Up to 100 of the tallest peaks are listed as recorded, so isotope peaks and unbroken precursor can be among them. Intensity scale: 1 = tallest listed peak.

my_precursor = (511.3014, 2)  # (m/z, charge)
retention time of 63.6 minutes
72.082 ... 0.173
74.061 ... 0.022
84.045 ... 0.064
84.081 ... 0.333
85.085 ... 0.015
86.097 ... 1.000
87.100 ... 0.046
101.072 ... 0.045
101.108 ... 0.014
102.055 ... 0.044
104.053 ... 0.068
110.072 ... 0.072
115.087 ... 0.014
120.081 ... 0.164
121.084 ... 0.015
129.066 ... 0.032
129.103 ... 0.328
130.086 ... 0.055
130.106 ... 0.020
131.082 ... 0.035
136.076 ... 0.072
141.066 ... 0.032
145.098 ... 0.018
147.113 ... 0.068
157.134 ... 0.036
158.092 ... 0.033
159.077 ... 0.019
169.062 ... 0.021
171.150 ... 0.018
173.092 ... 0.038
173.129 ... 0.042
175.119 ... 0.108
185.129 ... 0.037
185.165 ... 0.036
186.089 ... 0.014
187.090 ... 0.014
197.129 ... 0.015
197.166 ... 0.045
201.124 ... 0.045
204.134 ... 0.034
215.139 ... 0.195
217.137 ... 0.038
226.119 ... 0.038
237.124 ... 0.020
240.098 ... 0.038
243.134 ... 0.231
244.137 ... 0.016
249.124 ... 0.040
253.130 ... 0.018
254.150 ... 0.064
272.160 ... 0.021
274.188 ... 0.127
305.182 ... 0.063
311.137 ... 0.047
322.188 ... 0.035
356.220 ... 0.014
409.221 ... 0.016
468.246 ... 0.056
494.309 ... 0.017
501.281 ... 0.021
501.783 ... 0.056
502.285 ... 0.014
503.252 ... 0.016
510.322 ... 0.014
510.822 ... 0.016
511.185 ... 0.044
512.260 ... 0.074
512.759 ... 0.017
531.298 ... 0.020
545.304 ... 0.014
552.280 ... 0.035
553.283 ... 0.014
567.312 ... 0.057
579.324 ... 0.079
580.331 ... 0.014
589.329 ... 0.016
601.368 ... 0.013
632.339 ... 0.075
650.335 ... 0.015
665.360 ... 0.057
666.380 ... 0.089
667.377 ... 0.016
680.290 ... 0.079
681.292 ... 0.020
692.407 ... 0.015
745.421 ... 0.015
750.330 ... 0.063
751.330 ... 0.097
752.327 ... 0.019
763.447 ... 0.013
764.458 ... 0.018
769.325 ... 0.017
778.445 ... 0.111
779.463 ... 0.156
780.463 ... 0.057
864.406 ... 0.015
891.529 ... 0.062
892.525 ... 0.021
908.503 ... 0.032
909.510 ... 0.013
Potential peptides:
- IEIVVYTGK: near certain
Mods: none
Elemental formula: C48H80N10O14
Theoretical neutral mass: 1020.5855 Da
Mass error: +2.6 ppm
Intensity explained: 55%
Source protein: Methylcytosine dioxygenase TET1 (TET1, Q8NFU7)
Location: 1466-1474
Protein's organism: Homo sapiens
Measured neutral mass: 1020.588 Da
Order taken from the database: none
Matched peaks:
72.082  immonium V
74.061  immonium T
84.045  immonium E-H2O
84.081  immonium K-NH3
85.085  immonium K-NH3 isotope
86.097  immonium L/I
87.100  immonium L/I isotope
101.108  immonium K
102.055  immonium E
129.103  y1-H2O
130.086  y1-NH3
130.106  y1-H2O isotope
136.076  immonium Y
147.113  y1
204.134  y2
215.139  a2
243.134  b2
244.137  b2 isotope
305.182  y3
356.220  b3
468.246  y4
567.312  y5
666.380  y6
667.377  y6 isotope
779.463  y7
780.463  y7 isotope
908.503  y8
909.510  y8 isotope

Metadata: Taxonomy: Homo sapiens. Experimental condition: method: label-free. Digestion protease: trypsin. Method used for fragmentation: HCD.